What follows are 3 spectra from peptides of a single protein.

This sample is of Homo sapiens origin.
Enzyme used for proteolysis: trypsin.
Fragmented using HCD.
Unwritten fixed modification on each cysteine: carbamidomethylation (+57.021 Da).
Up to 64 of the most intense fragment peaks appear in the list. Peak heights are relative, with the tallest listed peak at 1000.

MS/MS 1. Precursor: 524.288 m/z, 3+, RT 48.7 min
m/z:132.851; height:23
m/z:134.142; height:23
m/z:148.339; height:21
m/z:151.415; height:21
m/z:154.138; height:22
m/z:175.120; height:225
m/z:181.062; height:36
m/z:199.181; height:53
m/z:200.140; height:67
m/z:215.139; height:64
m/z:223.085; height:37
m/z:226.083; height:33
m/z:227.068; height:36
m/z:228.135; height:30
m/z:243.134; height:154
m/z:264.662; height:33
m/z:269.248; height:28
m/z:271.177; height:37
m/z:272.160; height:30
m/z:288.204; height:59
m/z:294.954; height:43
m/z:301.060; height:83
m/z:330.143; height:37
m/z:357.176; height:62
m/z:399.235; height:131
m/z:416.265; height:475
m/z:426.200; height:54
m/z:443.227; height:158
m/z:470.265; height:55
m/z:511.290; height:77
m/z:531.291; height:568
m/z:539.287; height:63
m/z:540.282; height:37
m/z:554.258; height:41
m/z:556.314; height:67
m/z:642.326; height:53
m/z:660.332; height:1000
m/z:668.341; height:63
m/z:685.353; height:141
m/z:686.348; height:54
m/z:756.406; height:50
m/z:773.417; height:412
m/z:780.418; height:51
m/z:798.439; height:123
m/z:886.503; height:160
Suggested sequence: LSQNIEILEDQIR
Confidence: high
Fragment ions: 175.120 y_1; 288.204 y_2; 416.265 y_3; 531.291 y_4; 660.332 y_5; 773.417 y_6; 886.503 y_7; 443.227 b_4; 556.314 b_5; 685.353 b_6; 798.439 b_7; 271.177 y_2-NH3; 399.235 y_3-NH3; 642.326 y_5-H2O; 426.200 b_4-NH3; 539.287 b_5-NH3; 200.140 internal NI-CO; 215.139 internal IE-CO; 228.135 internal NI; 243.134 internal IE; 330.143 internal SQN; 357.176 internal NIE; 470.265 internal NIEI

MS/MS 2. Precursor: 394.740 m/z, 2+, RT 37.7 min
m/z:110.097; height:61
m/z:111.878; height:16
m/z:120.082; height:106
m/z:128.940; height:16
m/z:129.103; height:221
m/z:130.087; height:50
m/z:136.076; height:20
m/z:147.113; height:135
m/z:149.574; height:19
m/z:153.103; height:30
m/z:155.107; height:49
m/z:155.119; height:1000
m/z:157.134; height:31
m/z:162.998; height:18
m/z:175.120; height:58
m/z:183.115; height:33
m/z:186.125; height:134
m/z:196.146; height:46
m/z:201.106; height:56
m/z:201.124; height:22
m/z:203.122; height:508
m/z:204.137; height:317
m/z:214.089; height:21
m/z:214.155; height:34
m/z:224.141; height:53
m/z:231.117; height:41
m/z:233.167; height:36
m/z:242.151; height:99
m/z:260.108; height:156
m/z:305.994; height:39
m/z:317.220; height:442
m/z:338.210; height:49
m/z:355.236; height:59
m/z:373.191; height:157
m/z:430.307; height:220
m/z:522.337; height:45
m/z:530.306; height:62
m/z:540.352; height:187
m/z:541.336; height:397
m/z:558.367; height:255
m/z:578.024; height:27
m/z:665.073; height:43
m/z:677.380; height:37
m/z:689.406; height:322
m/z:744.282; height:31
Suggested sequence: VMQLLGK
Confidence: high
Fragment ions: 147.113 y_1; 204.137 y_2; 317.220 y_3; 430.307 y_4; 558.367 y_5; 689.406 y_6; 231.117 b_2; 129.103 y_1-H2O; 130.087 y_1-NH3; 186.125 y_2-H2O; 541.336 y_5-NH3; 203.122 a_2; 214.155 internal QL-CO; 242.151 internal QL; 260.108 internal MQ; 355.236 internal QLL; 373.191 internal MQL

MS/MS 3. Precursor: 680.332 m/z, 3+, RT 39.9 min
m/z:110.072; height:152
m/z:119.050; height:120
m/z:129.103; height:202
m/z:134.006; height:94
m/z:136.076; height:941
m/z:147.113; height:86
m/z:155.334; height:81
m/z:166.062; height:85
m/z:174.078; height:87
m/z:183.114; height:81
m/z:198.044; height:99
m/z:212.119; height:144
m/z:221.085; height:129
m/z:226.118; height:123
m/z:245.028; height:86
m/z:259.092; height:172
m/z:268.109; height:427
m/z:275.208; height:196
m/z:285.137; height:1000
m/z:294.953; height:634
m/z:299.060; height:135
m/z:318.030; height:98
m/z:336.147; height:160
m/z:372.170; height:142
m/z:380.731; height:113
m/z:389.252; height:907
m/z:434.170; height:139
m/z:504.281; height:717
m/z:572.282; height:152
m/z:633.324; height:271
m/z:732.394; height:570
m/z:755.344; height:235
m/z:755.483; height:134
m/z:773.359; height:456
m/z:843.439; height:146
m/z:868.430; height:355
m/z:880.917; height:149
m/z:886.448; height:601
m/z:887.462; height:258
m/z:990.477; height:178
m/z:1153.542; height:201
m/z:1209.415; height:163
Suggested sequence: FHSLSSNLYEEVEN(+0.98)NKK
Confidence: fairly high
Competing matches: FHSLSSNLYEEVENN(+0.98)KK (very low)
The doubt is over which residue is modified.
Fragment ions (top candidate): 147.113 y_1; 275.208 y_2; 389.252 y_3; 504.281 y_4; 633.324 y_5; 732.394 y_6; 990.477 y_8; 1153.542 y_9; 285.137 b_2; 372.170 b_3; 572.282 b_5; 773.359 b_7; 886.448 b_8; 129.103 y_1-H2O; 755.344 b_7-H2O; 868.430 b_8-H2O; 259.092 internal EE; 110.072 immonium H; 136.076 immonium Y

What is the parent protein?
Protein FAM81B (FAM81B, Q96LP2).

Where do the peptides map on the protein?
LSQNIEILEDQIR (174-186), VMQLLGK (263-269), FHSLSSNLYEEVENNKK (299-315).

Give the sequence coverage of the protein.
37 of its 452 residues (8%).